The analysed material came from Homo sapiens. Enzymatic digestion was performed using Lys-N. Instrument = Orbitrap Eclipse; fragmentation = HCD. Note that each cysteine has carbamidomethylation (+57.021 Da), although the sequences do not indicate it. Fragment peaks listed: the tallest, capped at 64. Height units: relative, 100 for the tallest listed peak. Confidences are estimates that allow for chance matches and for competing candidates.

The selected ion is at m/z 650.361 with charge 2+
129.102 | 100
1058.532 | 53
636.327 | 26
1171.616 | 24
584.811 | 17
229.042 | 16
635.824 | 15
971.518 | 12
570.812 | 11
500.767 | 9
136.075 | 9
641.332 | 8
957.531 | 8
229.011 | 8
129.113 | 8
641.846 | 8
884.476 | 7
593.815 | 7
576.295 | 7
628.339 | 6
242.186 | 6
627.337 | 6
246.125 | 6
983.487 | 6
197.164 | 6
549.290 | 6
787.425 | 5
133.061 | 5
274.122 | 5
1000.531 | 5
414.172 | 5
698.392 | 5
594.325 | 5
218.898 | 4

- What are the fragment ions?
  {"129.113": "immonium R", "242.186": "b2", "500.767": "b8^2+", "549.290": "b9^2+", "576.295": "b10-NH3^2+", "584.811": "b10^2+", "641.846": "parent-NH3^2+", "698.392": "y6", "884.476": "y7", "983.487": "b8-NH3", "1000.531": "b8", "1058.532": "y9", "1171.616": "y10"}

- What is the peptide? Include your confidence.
  KLSSWQRNPAL, probability 99%

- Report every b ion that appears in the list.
  b2, b8, b9 and b10.

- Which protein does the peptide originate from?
  Neurochondrin (NCDN, Q9UBB6), residues 272 to 282.

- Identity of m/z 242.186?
  Peak at m/z 242.186, assigned b2: the first 2 residues (KL), charge 1+.